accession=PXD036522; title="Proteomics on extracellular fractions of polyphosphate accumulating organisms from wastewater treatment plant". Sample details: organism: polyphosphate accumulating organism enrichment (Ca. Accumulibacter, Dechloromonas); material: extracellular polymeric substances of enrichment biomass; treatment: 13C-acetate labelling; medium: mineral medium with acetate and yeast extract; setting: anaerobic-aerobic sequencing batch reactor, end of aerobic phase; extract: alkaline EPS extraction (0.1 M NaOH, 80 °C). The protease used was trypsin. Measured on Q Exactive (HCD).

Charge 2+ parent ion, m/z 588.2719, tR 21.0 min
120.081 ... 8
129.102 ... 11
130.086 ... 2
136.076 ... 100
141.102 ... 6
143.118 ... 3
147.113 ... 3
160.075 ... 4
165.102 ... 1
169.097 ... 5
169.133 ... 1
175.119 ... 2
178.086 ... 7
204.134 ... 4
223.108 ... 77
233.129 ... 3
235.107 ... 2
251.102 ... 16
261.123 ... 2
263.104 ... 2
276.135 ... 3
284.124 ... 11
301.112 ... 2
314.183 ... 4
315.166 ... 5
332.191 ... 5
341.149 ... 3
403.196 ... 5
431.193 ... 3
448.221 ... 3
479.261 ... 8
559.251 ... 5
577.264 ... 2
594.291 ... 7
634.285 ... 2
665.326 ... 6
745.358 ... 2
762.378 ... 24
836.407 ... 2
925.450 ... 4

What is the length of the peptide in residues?
Peptide length = 10 residues.

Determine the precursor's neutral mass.
Subtract 1.00728 from the m/z and multiply the result by 2: 1174.529 Da.

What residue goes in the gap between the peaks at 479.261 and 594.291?
The gap comes to 115.030. The residue that fits is aspartate (D), residue mass 115.027.

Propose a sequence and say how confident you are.
SYYPADFQGK, near certain, 99%

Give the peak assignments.
Imm-F = 120.081, y1-H2O = 129.102, y1-NH3 = 130.086, Imm-Y = 136.076, internal PA-CO = 141.102, y1 = 147.113, internal PA = 169.097, y2 = 204.134, a2 = 223.108, internal YP-CO = 233.129, internal DF-CO = 235.107, b2 = 251.102, internal YP = 261.123, internal DF = 263.104, internal FQ = 276.135, internal PAD = 284.124, y3-H2O = 314.183, y3-NH3 = 315.166, y3 = 332.191, internal PADF = 431.193, y4 = 479.261, internal PADFQ = 559.251, y5-NH3 = 577.264, y5 = 594.291, y6 = 665.326, y7-NH3 = 745.358, y7 = 762.378, y8 = 925.450

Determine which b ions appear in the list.
b2.

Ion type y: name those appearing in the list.
y1, y2, y3, y4, y5, y6, y7 and y8.

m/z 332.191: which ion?
m/z: 332.191 | Ion: y3 | Description: the last 3 residues (QGK), charge 1+